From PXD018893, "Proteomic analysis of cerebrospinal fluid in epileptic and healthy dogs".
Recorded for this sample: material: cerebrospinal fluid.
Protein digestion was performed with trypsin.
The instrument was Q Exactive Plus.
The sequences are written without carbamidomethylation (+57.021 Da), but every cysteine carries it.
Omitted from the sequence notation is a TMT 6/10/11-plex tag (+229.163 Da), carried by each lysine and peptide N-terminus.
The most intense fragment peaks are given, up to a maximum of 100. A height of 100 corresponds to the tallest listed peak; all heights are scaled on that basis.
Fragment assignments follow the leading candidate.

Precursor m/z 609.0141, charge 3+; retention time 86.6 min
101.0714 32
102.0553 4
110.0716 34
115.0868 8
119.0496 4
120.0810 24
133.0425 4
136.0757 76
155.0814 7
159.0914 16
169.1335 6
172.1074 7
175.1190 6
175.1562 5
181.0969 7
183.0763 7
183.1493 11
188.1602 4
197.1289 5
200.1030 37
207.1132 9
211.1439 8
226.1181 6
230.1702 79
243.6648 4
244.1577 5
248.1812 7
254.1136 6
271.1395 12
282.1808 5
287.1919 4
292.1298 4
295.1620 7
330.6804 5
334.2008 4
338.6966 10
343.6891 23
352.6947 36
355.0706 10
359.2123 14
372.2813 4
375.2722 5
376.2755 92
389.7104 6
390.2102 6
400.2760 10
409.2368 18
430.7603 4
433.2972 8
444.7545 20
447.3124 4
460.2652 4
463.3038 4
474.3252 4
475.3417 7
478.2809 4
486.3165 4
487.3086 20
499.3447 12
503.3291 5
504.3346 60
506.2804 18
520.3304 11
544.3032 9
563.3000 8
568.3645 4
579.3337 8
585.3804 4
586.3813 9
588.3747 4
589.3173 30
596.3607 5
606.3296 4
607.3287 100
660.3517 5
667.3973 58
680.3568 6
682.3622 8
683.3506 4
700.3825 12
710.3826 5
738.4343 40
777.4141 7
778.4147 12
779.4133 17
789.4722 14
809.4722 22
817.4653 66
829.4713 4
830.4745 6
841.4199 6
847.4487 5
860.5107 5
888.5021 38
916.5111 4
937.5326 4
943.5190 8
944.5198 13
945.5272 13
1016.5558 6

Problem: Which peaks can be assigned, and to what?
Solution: 101.0714 Q immonium, 102.0553 E immonium, 120.0810 F immonium, 136.0757 Y immonium, 172.1074 internal-AQ-CO, 183.1493 internal-PL-CO, 200.1030 internal-AQ, 211.1439 internal-PL, 230.1702 intact tag, 244.1577 y2-NH3^2, 271.1395 internal-AQA, 282.1808 internal-PLA, 292.1298 internal-YQ, 334.2008 y3^2, 359.2123 b1, 376.2755 y1, 478.2809 a2, 487.3086 y2-NH3, 504.3346 y2, 506.2804 b2, 579.3337 a3, 589.3173 b3-H2O, 607.3287 b3, 667.3973 y3, 738.4343 y4, 789.4722 a5, 809.4722 y5, 817.4653 b5, 860.5107 a6, 888.5021 b6, 937.5326 y6, 1016.5558 b7

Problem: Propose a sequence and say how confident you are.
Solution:
#1 EFTPLAQAAYQK [0.99]

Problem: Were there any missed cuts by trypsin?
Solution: No missed sites.